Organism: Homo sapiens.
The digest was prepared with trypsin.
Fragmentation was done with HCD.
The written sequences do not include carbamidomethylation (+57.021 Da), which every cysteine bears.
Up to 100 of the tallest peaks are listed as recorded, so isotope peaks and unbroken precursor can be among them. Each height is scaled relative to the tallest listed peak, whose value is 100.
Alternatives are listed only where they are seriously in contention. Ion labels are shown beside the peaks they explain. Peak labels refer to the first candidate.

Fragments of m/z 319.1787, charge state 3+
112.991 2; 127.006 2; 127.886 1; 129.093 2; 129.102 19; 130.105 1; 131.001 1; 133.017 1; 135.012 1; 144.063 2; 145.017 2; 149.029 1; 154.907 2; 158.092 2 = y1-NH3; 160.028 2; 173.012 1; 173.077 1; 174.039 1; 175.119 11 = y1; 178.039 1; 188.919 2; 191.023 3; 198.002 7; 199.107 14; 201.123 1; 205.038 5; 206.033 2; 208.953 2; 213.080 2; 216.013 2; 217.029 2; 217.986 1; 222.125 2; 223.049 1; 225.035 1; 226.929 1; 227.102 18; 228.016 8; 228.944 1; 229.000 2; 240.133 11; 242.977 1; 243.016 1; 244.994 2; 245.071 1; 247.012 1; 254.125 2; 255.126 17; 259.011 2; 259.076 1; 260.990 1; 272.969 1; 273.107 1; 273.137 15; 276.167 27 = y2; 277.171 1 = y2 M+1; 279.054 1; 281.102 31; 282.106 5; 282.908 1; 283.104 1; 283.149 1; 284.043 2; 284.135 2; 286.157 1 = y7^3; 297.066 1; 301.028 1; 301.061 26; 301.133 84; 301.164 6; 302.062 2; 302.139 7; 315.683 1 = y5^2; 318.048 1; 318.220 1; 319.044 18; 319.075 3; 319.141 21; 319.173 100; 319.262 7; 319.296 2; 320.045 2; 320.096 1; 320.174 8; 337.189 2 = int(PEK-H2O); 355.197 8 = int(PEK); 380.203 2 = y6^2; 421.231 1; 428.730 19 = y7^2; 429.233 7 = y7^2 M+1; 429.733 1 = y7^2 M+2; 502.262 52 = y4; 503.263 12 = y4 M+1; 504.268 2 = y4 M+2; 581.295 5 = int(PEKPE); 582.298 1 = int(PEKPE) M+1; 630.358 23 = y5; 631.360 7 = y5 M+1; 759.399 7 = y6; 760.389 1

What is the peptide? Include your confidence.
1. VPEKPETR [very high]